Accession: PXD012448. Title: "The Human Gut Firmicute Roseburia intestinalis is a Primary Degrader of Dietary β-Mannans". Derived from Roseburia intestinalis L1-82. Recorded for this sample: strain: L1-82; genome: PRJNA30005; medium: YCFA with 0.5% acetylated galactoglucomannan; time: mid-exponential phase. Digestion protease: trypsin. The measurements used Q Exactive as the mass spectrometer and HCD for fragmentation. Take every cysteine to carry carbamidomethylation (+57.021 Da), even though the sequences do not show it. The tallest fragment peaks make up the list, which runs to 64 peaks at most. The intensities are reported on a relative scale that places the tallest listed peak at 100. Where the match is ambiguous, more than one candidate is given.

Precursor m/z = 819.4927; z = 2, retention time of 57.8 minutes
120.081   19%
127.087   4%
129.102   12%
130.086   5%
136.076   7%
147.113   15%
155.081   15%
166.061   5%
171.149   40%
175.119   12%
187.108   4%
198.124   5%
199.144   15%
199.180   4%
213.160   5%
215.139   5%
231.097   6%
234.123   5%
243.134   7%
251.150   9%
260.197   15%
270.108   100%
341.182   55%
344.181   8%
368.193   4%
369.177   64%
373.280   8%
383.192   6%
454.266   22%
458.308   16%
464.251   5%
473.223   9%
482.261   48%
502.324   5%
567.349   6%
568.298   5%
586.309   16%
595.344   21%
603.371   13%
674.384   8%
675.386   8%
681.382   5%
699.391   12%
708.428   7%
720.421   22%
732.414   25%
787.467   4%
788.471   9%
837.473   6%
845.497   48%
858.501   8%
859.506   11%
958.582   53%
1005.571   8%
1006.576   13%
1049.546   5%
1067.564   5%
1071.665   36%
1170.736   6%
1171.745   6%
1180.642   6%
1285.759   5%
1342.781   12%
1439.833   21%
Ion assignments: 147.113 [y1 +K], 260.197 [y2 +I], 373.280 [y3 +I], 502.324 [y4 +E], 603.371 [y5 +T], 732.414 [y6 +E], 845.497 [y7 +L], 958.582 [y8 +I], 1071.665 [y9 +L], 1170.736 [y10 +V], 1285.759 [y11 +D], 1342.781 [y12 +G], 1439.833 [y13 +P], 720.421 [y13²⁺], 199.144 [b2 +VV], 129.102 [y1-H2O], 130.086 [y1-NH3], 171.149 [a2], 270.108 [internal PGD], 344.181 [internal LET], 369.177 [internal VPGD], 473.223 [internal LETE], 482.261 [internal PGDVL], 595.344 [internal PGDVLI], 1171.745 [y10 iso1]
Assignment: VVPGDVLILETEIIK
Conf.: 99%
Modifications: none
Formula: C76H132N16O23
Cleavages seen: 13 of 14
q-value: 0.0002
From protein: 3-hydroxyacyl-[acyl-carrier-protein] dehydratase (fabZ, C7G5K8)
Position in protein: 120-134
Order taken from the database: none